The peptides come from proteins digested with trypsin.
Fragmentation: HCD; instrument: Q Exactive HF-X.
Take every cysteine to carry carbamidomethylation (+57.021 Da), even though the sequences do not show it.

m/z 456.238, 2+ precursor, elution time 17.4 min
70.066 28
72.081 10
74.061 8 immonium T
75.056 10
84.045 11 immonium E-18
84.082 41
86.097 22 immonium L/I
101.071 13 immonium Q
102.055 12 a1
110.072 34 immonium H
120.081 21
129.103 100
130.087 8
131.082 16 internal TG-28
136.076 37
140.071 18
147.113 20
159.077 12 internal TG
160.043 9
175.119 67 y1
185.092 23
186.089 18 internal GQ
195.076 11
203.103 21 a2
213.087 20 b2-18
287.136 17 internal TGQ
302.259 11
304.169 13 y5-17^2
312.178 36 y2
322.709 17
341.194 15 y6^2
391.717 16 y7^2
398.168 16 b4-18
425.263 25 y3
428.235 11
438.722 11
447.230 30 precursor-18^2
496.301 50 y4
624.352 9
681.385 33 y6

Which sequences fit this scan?
ETGQALHR (99%)

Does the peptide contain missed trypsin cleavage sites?
No missed sites.

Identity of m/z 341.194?
Assignment for m/z 341.194: y6^2, i.e. the last 6 residues (GQALHR), charge 2+.

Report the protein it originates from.
Carbonic anhydrase (Esi_0174_0029, D8LGM4), residues 14 to 21.